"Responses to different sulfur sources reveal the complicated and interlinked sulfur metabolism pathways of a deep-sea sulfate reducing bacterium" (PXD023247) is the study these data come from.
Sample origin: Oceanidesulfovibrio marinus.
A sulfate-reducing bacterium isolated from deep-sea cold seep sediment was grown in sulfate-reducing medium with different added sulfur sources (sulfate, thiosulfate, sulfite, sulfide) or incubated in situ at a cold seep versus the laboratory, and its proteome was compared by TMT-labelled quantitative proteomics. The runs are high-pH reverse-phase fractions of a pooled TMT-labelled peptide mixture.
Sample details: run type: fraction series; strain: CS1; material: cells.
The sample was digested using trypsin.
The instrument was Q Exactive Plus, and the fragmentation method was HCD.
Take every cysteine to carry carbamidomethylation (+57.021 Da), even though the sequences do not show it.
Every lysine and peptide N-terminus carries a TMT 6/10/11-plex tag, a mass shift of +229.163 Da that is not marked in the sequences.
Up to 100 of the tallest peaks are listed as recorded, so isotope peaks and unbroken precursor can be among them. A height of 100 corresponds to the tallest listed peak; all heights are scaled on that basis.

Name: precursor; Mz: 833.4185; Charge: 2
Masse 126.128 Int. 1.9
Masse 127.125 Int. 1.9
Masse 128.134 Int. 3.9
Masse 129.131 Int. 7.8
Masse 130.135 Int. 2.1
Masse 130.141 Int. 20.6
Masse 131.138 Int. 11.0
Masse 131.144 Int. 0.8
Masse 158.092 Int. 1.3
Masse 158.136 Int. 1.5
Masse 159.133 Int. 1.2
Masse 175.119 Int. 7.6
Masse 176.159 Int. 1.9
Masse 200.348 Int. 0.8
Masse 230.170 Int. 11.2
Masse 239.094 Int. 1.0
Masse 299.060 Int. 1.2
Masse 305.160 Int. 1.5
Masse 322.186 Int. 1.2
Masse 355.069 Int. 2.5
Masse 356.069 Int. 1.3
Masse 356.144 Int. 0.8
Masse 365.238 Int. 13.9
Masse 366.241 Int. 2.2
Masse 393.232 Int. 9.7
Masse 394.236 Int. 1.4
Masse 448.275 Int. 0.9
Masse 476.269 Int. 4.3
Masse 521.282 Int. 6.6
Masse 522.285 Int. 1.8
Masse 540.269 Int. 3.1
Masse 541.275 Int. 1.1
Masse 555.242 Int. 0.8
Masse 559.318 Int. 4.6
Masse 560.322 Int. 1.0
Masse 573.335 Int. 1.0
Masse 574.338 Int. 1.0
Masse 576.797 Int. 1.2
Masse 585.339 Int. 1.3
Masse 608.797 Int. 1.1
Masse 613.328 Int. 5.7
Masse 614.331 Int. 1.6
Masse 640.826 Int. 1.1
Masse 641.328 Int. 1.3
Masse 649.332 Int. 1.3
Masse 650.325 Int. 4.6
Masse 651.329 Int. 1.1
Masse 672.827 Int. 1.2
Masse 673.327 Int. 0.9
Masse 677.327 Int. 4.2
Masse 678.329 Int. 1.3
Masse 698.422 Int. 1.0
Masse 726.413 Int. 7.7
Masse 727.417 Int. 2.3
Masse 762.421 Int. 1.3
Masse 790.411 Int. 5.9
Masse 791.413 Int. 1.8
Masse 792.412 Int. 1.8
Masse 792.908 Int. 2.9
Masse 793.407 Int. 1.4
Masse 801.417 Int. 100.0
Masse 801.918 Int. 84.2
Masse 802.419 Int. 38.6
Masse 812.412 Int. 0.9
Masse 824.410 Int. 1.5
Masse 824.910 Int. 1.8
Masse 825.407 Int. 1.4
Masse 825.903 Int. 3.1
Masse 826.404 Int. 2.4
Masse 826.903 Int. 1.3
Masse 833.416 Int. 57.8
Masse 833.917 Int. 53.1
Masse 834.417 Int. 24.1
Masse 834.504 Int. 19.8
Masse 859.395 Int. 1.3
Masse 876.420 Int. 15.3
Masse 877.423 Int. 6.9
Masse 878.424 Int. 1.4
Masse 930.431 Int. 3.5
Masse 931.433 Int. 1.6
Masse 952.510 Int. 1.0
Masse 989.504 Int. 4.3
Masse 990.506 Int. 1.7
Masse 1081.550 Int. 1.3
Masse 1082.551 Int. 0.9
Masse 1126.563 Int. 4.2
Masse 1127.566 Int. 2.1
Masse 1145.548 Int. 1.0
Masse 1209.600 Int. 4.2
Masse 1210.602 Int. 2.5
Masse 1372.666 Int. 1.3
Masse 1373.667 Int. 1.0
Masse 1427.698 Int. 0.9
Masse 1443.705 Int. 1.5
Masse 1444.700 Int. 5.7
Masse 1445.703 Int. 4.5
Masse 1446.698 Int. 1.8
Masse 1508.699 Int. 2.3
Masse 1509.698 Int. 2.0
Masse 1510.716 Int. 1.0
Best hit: YM[+15.9949]HLPEEAQFR [secure]
Elemental formula: C72[13C]4H113N18[15N]O21S | Theoretical neutral mass: 1664.8184 Da | Precursor mass error: +2.4 ppm | Matched intensity: 87% | Bond coverage: 9 of 10 | Precursor neutral mass: 1664.822 Da | Order not fixed by the main ion series: P5-E6
Annotation: reporter ion 126.128, reporter ion 127.125, reporter ion 128.134, reporter ion 129.131, reporter ion 130.135, reporter ion 130.141, reporter ion 131.138, reporter ion 131.144, y1-NH3 158.092, y1 175.119, whole tag 230.170, y2-NH3 305.160, y2 322.186, internal-PEE 356.144, a1 365.238, a1 iso1 366.241, b1 393.232, b1 iso1 394.236, b2-CH4SO 476.269, y4 521.282, y4 iso1 522.285, b2 540.269, b2 iso1 541.275, internal-PEEAQ 555.242, b8^2+ 608.797, b3-CH4SO 613.328, b3-CH4SO iso1 614.331, a3 649.332, y5 650.325, y5 iso1 651.329, b9^2+ 672.827, b9^2+ iso1 673.327, b3 677.327, b3 iso1 678.329, b4-CH4SO 726.413, b4-CH4SO iso1 727.417, a4 762.421, b4 790.411, b4 iso1 791.413, b4 iso2 792.412, precursor-CH4SO^2+ 801.417, precursor-CH4SO^2+ iso1 801.918, precursor-CH4SO^2+ iso2 802.419, precursor-H2O^2+ 824.410, precursor-NH3^2+ 824.910, precursor-NH3^2+ iso1 825.407, precursor^2+ 833.416, precursor^2+ iso1 833.917, precursor^2+ iso2 834.417, y7-NH3 859.395, y7 876.420, y7 iso1 877.423, y7 iso2 878.424, b6-CH4SO 952.510, y8 989.504, y8 iso1 990.506, b7-CH4SO 1081.550, b7-CH4SO iso1 1082.551, y9 1126.563, y9 iso1 1127.566, b7 1145.548, y10-CH4SO 1209.600, y10-CH4SO iso1 1210.602